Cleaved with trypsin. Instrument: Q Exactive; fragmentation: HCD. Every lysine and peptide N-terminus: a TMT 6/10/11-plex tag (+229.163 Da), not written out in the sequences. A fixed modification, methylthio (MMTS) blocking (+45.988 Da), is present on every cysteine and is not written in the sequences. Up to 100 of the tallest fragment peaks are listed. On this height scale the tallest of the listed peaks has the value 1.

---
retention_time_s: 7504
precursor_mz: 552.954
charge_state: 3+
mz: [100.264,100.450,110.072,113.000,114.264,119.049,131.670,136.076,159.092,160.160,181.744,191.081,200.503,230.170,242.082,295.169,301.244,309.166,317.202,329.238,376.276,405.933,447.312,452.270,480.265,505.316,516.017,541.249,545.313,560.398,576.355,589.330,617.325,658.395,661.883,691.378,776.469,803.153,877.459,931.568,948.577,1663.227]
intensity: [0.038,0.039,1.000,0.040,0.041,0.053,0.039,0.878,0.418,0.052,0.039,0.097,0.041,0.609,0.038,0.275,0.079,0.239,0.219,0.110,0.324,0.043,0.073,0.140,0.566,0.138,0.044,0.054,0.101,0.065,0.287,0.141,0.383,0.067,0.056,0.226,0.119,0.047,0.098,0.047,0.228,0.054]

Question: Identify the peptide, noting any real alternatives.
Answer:
#1 SYHYWDAEK (prob. 0.99)

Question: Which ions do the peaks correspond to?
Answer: 110.072 [immonium H] | 136.076 [immonium Y] | 159.092 [immonium W] | 230.170 [cleaved tag] | 309.166 [b_3²⁺] | 317.202 [b_1] | 376.276 [y_1] | 452.270 [a_2] | 480.265 [b_2] | 505.316 [y_2] | 541.249 [b_6²⁺] | 576.355 [y_3] | 589.330 [a_3] | 617.325 [b_3] | 691.378 [y_4] | 877.459 [y_5]

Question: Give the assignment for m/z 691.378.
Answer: m/z 691.378 = y_4; the last 4 residues (DAEK), charge 1+.